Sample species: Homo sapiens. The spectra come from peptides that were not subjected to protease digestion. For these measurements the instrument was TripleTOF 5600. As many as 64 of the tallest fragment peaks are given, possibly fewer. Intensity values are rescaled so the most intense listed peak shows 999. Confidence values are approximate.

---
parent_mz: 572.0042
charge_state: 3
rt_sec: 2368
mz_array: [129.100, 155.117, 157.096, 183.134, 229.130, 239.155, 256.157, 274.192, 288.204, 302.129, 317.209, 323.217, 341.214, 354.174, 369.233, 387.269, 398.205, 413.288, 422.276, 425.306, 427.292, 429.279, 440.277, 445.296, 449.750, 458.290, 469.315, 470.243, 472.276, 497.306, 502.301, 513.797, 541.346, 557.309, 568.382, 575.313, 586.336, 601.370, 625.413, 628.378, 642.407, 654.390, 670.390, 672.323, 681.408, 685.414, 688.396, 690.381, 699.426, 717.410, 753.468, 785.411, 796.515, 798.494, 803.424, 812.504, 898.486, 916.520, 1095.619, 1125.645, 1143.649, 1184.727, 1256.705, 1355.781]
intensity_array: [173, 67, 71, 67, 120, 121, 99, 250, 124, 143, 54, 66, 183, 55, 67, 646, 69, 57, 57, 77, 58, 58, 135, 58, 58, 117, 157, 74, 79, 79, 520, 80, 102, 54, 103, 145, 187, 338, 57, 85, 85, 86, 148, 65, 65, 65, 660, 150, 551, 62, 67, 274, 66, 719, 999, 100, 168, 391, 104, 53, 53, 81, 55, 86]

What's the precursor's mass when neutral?
A neutral mass of 1712.991 Da follows from (m/z − 1.00728) × 3.

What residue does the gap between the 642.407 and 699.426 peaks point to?
The spacing of 57.019 matches glycine (G), whose residue mass is 57.021.

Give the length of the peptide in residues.
16 residues in total.

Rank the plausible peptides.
{"VMKVLAGVLDSVDVRL": "very strong"}

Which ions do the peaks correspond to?
157.10: internal GV
288.20: y2
341.21: b7-H2O²⁺
387.27: y3
440.28: b4-H2O
449.75: y8-H2O²⁺
502.30: y4
513.80: b10²⁺
601.37: y5
642.41: b6
670.39: y6-H2O
681.41: b7-H2O
688.40: y6
699.43: b7
785.41: y7-H2O
798.49: b8
803.42: y7
898.49: y8-H2O
916.52: y8
1095.62: b11-H2O
1125.65: y11-H2O
1143.65: y11
1256.71: y12
1355.78: y13

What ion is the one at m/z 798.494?
The ion observed at m/z 798.494 is b8. It represents the first 8 residues (VMKVLAGV), charge 1+.

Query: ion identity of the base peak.
The ion observed at m/z 803.424 is y7. It represents the last 7 residues (DSVDVRL), charge 1+.

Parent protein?
Carbohydrate sulfotransferase 14 (CHST14, Q8NCH0), residues 165 to 180.

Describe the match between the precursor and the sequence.
Computed m/z 572.0026, giving +2.9 ppm error.